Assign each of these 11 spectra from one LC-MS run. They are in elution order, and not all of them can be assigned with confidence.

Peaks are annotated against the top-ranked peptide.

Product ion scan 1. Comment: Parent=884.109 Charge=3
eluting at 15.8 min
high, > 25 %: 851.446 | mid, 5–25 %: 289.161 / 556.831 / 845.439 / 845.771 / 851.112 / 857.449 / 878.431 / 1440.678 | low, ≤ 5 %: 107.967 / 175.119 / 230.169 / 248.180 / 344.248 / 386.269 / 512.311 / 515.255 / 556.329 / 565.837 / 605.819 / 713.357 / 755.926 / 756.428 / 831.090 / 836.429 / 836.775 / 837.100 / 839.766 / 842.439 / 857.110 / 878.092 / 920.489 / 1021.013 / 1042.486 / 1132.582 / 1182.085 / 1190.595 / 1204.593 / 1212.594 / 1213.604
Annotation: 175.12 is y1 +R | 289.16 is y2 +N | 515.26 is y4 +PE | 713.36 is y6 +PT | 1042.49 is y9 +NNT | 1440.68 is y13 | 1021.01 is y16^2+ +K(+229.16)QD | 386.27 is b1 +(+229.16)-R | 605.82 is b6^2+ | 512.31 is b3-H3PO4 | 556.83 is b6-H3PO4^2+ | 755.93 is b10-H3PO4^2+ | 920.49 is b13-H3PO4^2+ | 1132.58 is b17-H3PO4^2+ | 851.45 is parent-H3PO4^3+ | 878.43 is parent-NH3^3+ | 230.17 is intact tag | 756.43 is b10-H3PO4^2+ isotope
Best hit: (+229.16)-RGS(+79.97)K(+229.16)QDANNVNNTPTPENR
Reliability: 90%
Also possible: none in contention
PTMs: a TMT 6/10/11-plex tag on the N-terminus, phosphorylation on S3 and a TMT 6/10/11-plex tag on K4
Source protein: Mannosyltransferase (alg9, A0A8M3AZY9)

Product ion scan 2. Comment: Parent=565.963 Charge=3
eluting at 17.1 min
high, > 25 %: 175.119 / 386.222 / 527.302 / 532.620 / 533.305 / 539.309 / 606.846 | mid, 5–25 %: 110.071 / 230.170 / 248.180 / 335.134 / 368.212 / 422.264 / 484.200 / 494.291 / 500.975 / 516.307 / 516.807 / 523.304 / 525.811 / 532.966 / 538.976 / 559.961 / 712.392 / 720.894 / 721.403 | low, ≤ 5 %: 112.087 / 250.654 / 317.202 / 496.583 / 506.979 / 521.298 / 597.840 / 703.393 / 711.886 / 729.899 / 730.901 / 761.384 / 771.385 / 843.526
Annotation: 175.12 is y1 +R | 843.53 is y5 | 422.26 is y5^2+ | 494.29 is y7^2+ +GS | 606.85 is y9^2+ +PQ | 317.20 is b1 +(+229.16)-S | 484.20 is b2 +S(+79.97) | 761.38 is b10^2+ | 597.84 is y9-H2O^2+ | 386.22 is b2-H3PO4 | 712.39 is b10-H3PO4^2+ | 533.31 is parent-H3PO4^3+ | 559.96 is parent-H2O^3+ | 112.09 is R-NH3 immonium | 230.17 is intact tag
Best hit: (+229.16)-SS(+79.97)PQGSPVK(+229.16)DR
Reliability: 90%
Also possible: none in contention
PTMs: a TMT 6/10/11-plex tag on the N-terminus, phosphorylation on S2 and a TMT 6/10/11-plex tag on K9
Source protein: Tubulin-specific chaperone cofactor E-like protein (tbcelb, A0AC58JMH5)

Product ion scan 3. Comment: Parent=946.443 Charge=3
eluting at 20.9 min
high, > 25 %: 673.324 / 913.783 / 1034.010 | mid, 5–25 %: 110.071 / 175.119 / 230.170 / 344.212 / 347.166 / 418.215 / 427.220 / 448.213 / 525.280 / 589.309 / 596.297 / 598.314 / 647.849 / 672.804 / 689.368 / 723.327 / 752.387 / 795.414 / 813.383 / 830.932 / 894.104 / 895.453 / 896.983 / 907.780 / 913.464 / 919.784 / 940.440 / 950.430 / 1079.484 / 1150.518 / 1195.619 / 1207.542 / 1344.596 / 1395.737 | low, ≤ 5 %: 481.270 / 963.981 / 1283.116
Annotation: 175.12 is y1 +R | 347.17 is y3 +GD | 448.21 is y4 +T | 673.32 is y6 +PQ | 344.21 is b1 +(+229.16)-N | 481.27 is b2 +H | 596.30 is b3 +D | 752.39 is b5 +GV | 427.22 is b6^2+ +T | 1195.62 is b9 +LTQ | 598.31 is b9^2+ | 647.85 is b10^2+ +V | 1395.74 is b11 +T | 795.41 is b13^2+ +HG | 830.93 is b14^2+ +A | 895.45 is b15^2+ +E | 963.98 is b16^2+ +H | 813.38 is y8-H3PO4 | 1079.48 is y10-H3PO4 | 1150.52 is y11-H3PO4 | 1207.54 is y12-H3PO4 | 1344.60 is y13-H3PO4 | 672.80 is y13-H3PO4^2+ | 723.33 is y14-H3PO4^2+ | 418.22 is b6-H2O^2+ | 525.28 is b8-H2O^2+ | 589.31 is b9-H2O^2+ | 689.37 is b11-H2O^2+ | 1034.01 is b18-H3PO4^2+ | 1283.12 is b23-H3PO4^2+ | 913.78 is parent-H3PO4^3+ | 940.44 is parent-H2O^3+ | 110.07 is H immonium | 230.17 is intact tag
Best hit: (+229.16)-NHDGVTLTQVTHGAEHGT(+79.97)PQTGDR
Reliability: 99%
Also possible: none in contention
PTMs: a TMT 6/10/11-plex tag on the N-terminus and phosphorylation on T18
Source protein: Protein kinase C and casein kinase substrate in neurons protein 1 (pacsin1b, Q4V920)

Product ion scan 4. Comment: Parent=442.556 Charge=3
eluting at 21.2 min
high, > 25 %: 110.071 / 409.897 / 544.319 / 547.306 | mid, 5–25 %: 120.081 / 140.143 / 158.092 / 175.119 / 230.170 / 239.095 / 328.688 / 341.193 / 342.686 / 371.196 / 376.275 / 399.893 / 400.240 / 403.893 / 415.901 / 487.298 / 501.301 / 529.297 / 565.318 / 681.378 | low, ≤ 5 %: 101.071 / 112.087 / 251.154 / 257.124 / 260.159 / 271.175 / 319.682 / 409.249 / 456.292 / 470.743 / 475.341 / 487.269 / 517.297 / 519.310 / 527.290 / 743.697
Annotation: 175.12 is y1 +R | 487.30 is y4 +AQL | 544.32 is y5 +G | 681.38 is y6 +H | 341.19 is y6^2+ | 158.09 is y1-NH3 | 271.18 is y2-NH3 | 527.29 is y5-NH3 | 400.24 is b2-H3PO4 | 547.31 is b3-H3PO4 | 342.69 is b4-H3PO4^2+ | 371.20 is b5-H3PO4^2+ | 470.74 is b7-H3PO4^2+ | 409.90 is parent-H3PO4^3+ | 257.12 is internal GAQ | 101.07 is Q immonium | 110.07 is H immonium | 112.09 is R-NH3 immonium | 120.08 is F immonium | 230.17 is intact tag
Best hit: (+229.16)-S(+79.97)TFHGAQLR
Reliability: 80%
Also possible: (+229.16)-ST(+79.97)FHGAQLR [20%]
Source protein: Serine/threonine-protein kinase MARK1 isoform X1 (mark1, A0AC58IDC8)

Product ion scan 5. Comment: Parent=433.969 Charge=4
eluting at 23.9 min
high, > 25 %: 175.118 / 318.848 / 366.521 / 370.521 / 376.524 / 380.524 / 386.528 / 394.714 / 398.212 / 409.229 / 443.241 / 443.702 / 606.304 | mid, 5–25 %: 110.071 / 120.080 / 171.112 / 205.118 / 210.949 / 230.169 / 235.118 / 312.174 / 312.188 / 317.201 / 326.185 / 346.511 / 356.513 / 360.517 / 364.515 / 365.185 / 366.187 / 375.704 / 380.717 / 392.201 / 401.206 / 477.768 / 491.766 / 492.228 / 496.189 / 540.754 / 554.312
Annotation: 175.12 is y1 +R | 312.17 is y2 +H | 409.23 is y3 +P | 205.12 is y3^2+ | 375.70 is y6^2+ +PPF | 317.20 is b1 +(+229.16)-S | 443.70 is b6^2+ | 492.23 is b7^2+ +P | 540.75 is b8^2+ +P | 392.20 is y3-NH3 | 554.31 is b4-H3PO4 | 394.71 is b6-H3PO4^2+ | 443.24 is b7-H3PO4^2+ | 491.77 is b8-H3PO4^2+ | 110.07 is H immonium | 120.08 is F immonium | 230.17 is intact tag
Best hit: (+229.16)-SPAS(+79.97)PHPPPFPHR
Reliability: 90%
Also possible: (+229.16)-S(+79.97)PASPHPPPFPHR [10%]
PTMs: a TMT 6/10/11-plex tag on the N-terminus and phosphorylation on S4
Source protein: Cytoplasmic polyadenylation element-binding protein 4b (cpeb4b, A0A0G2KYC0)

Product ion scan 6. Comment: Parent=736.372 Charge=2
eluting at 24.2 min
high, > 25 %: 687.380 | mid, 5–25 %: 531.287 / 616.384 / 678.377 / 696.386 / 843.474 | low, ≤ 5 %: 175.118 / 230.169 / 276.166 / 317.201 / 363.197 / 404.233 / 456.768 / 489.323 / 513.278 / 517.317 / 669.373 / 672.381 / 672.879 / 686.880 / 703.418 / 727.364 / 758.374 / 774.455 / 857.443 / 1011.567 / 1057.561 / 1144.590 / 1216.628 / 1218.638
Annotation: 175.12 is y1 +R | 276.17 is y2 +T | 363.20 is y3 +S | 531.29 is y5 +PA | 317.20 is b1 +(+229.16)-S | 404.23 is b2 +S | 517.32 is b3 +L | 616.38 is b4 +V | 703.42 is b5 +S | 774.46 is b6 +A | 513.28 is y5-H2O | 758.37 is y8-H3PO4 | 857.44 is y9-H3PO4 | 1057.56 is y11-H3PO4 | 843.47 is b7-H3PO4 | 1011.57 is b9-H3PO4 | 489.32 is a3 | 687.38 is parent-H3PO4^2+ | 727.36 is parent-H2O^2+ | 230.17 is intact tag
Best hit: (+229.16)-SSLVSAS(+79.97)PASTR
Reliability: 99%
Also possible: none in contention
PTMs: a TMT 6/10/11-plex tag on the N-terminus and phosphorylation on S7
Source protein: Uncharacterized protein si:dkey-157l19.2 (si:dkey-157l19.2, A0A8N7T7K5)

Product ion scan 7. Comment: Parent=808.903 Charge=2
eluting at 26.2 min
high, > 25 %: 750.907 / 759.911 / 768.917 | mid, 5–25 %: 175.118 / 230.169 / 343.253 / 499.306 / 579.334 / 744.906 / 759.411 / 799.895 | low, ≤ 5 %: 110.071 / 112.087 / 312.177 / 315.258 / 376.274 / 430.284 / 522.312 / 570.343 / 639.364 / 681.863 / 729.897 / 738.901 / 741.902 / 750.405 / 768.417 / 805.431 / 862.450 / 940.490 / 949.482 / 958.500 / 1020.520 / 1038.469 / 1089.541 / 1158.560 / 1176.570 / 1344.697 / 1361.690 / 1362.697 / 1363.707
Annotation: 175.12 is y1 +R | 312.18 is y2 +H | 522.31 is y4 +PL | 579.33 is y5 +G | 805.43 is y7 +PE | 862.45 is y8 +G | 949.48 is y9 +S | 1020.52 is y10 +A | 343.25 is b1 +(+229.16)-L | 430.28 is b2 +S | 1038.47 is b8 | 1089.54 is y11-H3PO4 | 1176.57 is y12-H3PO4 | 499.31 is b3-H3PO4 | 570.34 is b4-H3PO4 | 940.49 is b8-H3PO4 | 1344.70 is b12-H3PO4 | 315.26 is a1 | 759.91 is parent-H3PO4^2+ | 799.90 is parent-H2O^2+ | 110.07 is H immonium | 112.09 is R-NH3 immonium | 230.17 is intact tag
Best hit: (+229.16)-LSS(+79.97)ASGPEGPLHR
Reliability: 98%
Also possible: none in contention
PTMs: a TMT 6/10/11-plex tag on the N-terminus and phosphorylation on S3
Source protein: Zinc finger, C3HC-type containing 1 (zc3hc1, Q08BA2)

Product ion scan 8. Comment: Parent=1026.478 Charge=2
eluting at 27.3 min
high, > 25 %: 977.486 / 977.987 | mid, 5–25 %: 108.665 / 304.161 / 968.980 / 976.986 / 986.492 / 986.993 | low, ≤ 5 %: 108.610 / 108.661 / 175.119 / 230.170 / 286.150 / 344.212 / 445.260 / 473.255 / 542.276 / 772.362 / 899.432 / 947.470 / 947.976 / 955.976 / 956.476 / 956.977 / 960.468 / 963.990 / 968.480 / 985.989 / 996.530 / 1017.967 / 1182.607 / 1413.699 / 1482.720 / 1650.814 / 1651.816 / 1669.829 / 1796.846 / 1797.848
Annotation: 175.12 is y1 +R | 304.16 is y2 +E | 996.53 is y6 | 1182.61 is y7 +W | 344.21 is b1 +(+229.16)-N | 473.26 is b2 +E | 286.15 is y2-H2O | 542.28 is b3-H3PO4 | 772.36 is b5-H3PO4 | 1650.81 is b10-H3PO4 | 445.26 is a2 | 977.49 is parent-H3PO4^2+ | 1017.97 is parent-NH3^2+ | 230.17 is intact tag | 977.99 is parent-H3PO4^2+ isotope | 1651.82 is b10-H3PO4 isotope
Best hit: (+229.16)-NES(+79.97)TEWGK(+229.16)YDER
Reliability: 85%
Also possible: (+229.16)-NEST(+79.97)EWGK(+229.16)YDER [10%]
PTMs: a TMT 6/10/11-plex tag on the N-terminus, phosphorylation on S3 and a TMT 6/10/11-plex tag on K8
Source protein: Uveal autoantigen with coiled-coil domains and ankyrin repeats (uacaa, A0A8M9PYV4)

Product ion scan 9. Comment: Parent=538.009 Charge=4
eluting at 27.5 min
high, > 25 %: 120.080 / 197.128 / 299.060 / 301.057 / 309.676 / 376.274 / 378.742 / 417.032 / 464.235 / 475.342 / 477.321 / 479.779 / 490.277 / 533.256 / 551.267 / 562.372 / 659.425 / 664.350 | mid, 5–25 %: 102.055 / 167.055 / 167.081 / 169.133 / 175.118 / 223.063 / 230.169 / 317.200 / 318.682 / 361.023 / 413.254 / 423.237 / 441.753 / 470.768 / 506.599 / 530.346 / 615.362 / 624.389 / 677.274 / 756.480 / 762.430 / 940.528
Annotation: 376.27 is y1 +K(+229.16) | 475.34 is y2 +V | 562.37 is y3 +S | 659.43 is y4 +P | 756.48 is y5 +P | 378.74 is y5^2+ | 317.20 is b1 +(+229.16)-S | 464.24 is b2 +M(+15.99) | 551.27 is b3 +S | 664.35 is b4 +I | 413.25 is y6-H3PO4^2+ | 940.53 is y7-H3PO4 | 470.77 is y7-H3PO4^2+ | 533.26 is b3-H2O | 102.06 is E immonium | 230.17 is intact tag
Best hit: (+229.16)-SM(+15.99)SIESGSSDS(+79.97)PPSVK(+229.16)
Reliability: 90%
Also possible: none in contention
PTMs: a TMT 6/10/11-plex tag on the N-terminus, oxidation on M2, phosphorylation on S11 and a TMT 6/10/11-plex tag on K16
Source protein: Intersectin-1 (itsn1, A0A8M2BIP7)

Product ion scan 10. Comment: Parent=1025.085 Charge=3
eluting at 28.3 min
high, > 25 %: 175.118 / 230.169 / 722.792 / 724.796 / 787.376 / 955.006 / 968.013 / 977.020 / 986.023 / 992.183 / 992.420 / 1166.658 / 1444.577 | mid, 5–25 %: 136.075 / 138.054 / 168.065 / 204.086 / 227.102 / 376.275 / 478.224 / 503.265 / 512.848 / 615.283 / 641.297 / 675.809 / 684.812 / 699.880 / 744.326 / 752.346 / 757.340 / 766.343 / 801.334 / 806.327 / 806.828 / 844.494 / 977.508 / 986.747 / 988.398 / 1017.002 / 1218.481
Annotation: 175.12 is y1 +R | 478.22 is y4 +TSD | 615.28 is y5 +H | 744.33 is y6 +E | 988.40 is y8 +ED | 1218.48 is y10 +TE | 1444.58 is y12 +PE | 722.79 is y12^2+ | 641.30 is b9-H3PO4^2+ | 684.81 is b10-H3PO4^2+ | 724.80 is b10-H2O^2+ | 766.34 is b11-H3PO4^2+ | 806.33 is b11-H2O^2+ | 992.42 is parent-H3PO4^3+ | 136.08 is Y immonium | 230.17 is intact tag | 806.83 is b11-H2O^2+ isotope
Best hit: (+229.16)-RMS(+79.97)TAFSEC(+57.02)SYPETEEDEHTSDR
Reliability: 45%
Also possible: (+229.16)-RMST(+79.97)AFSEC(+57.02)SYPETEEDEHTSDR [25%]; (+229.16)-RMSTAFS(+79.97)EC(+57.02)SYPETEEDEHTSDR [20%]
Source protein: St5 protein (dennd2b, Q6DG80)

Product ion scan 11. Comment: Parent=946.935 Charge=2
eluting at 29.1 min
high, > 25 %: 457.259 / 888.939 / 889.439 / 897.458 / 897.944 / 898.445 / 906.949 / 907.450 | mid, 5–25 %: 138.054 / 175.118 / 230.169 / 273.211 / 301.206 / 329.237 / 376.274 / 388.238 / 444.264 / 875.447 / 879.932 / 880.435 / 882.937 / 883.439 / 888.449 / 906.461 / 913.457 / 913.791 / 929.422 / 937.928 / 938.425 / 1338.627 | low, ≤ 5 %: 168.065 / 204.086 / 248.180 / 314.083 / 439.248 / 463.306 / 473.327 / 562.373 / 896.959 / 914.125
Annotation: 175.12 is y1 +R | 1338.63 is y13 | 301.21 is b1 +(+229.16)-A | 388.24 is b2 +S | 875.45 is y8-H2O | 457.26 is b3-H3PO4 | 273.21 is a1 | 897.94 is parent-H3PO4^2+ | 937.93 is parent-H2O^2+ | 938.43 is parent-NH3^2+ | 230.17 is intact tag | 898.45 is parent-H3PO4^2+ isotope
Best hit: (+229.16)-ASS(+79.97)PSSSSSAC(+57.02)SLLSR
Reliability: 85%
Also possible: none in contention
PTMs: a TMT 6/10/11-plex tag on the N-terminus, phosphorylation on S3 and carbamidomethylation on C11
Source protein: FHF complex subunit HOOK-interacting protein 2B (fhip2b, A0JPF5)

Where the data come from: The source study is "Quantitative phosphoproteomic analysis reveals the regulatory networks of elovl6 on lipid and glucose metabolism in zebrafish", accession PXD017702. The sample was prepared from Danio rerio. The sample: material: liver; extract: IMAC phosphopeptide enrichment; tmt mix: wild type and elovl6 knockout livers. Enzyme: trypsin. For these measurements the instrument was Q Exactive Plus and fragmentation was done by HCD.